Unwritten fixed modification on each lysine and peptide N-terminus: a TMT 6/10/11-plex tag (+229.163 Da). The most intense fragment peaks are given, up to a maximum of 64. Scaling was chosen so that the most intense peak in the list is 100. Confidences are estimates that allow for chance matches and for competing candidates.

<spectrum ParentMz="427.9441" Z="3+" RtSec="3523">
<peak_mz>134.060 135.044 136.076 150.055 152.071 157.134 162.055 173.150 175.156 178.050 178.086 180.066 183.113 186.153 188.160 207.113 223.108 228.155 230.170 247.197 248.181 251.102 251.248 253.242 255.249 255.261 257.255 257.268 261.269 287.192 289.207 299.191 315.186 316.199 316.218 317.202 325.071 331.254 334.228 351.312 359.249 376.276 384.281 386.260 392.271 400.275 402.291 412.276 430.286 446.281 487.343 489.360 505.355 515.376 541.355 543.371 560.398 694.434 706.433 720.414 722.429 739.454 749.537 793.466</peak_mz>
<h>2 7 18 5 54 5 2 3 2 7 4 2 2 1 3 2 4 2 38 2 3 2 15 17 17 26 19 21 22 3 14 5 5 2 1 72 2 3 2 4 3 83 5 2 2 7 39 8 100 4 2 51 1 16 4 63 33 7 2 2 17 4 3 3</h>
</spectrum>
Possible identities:
#1 SLLYSIK (prob. 0.30)
#2 SLYLSIK (prob. 0.20)
#3 SIYLSLK (prob. 0.20)
Precursor neutral mass: 1280.810 Da
Identified fragments, taking the likeliest candidate: 376.276 (y1), 489.360 (y2), 739.454 (y4), 317.202 (b1), 430.286 (b2), 543.371 (b3), 706.433 (b4), 793.466 (b5), 359.249 (y1-NH3), 722.429 (y4-NH3), 412.276 (b2-H2O), 289.207 (a1), 402.291 (a2), 515.376 (a3), 223.108 (internal YS-CO), 251.102 (internal YS), 136.076 (imm. Y), 230.170 (tag ion)

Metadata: Sample origin: Lathyrus oleraceus subsp. oleraceus. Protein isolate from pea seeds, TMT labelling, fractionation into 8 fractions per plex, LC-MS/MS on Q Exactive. The peptides result from digestion with trypsin. Spectrometer: Q Exactive.